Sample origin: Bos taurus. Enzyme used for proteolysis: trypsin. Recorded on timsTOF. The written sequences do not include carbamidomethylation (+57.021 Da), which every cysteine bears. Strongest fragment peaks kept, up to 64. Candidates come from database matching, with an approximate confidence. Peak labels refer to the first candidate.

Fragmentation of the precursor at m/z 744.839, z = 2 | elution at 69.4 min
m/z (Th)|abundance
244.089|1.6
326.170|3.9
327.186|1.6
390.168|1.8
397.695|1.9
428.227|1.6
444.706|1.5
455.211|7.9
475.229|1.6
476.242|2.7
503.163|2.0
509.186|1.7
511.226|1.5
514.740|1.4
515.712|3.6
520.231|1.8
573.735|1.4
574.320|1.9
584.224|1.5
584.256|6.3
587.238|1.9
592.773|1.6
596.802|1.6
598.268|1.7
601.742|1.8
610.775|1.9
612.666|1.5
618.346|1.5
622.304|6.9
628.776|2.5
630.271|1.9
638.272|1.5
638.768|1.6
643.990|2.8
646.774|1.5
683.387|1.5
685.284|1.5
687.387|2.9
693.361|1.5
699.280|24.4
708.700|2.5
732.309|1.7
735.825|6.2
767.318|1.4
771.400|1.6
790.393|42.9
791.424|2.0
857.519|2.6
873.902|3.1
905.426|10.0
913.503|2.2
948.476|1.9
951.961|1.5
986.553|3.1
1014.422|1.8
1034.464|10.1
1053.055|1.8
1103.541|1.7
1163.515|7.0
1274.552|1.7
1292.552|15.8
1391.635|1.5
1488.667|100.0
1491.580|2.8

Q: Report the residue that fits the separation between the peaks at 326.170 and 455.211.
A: Observed difference: 129.041. Matching residue: glutamate (E). Residue mass: 129.043.

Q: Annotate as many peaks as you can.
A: 622.304 = y4, 790.393 = y6 +PA, 905.426 = y7 +D, 1034.464 = y8 +E, 1163.515 = y9 +E, 1292.552 = y10 +E, 646.774 = y10++, 1391.635 = y11 +V, 326.170 = b3 +PVE, 455.211 = b4 +E, 584.256 = b5 +E, 699.280 = b6 +D, 1014.422 = b9 +PAF, 444.706 = y7-NH3++, 573.735 = y9-NH3++, 1274.552 = y10-H2O, 638.272 = y10-NH3++, 735.825 = precursor-H2O++, 1488.667 = precursor, 503.163 = int. EEED, 638.768 = y10-NH3++ isotope

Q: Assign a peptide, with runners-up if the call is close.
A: PVEEEDPAFWNR
Certainty: confident, 99%

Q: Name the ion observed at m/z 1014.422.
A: The peak at m/z 1014.422 is b9: the first 9 residues (PVEEEDPAF), charge 1+.

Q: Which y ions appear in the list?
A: y4, y6, y7, y8, y9, y10 and y11.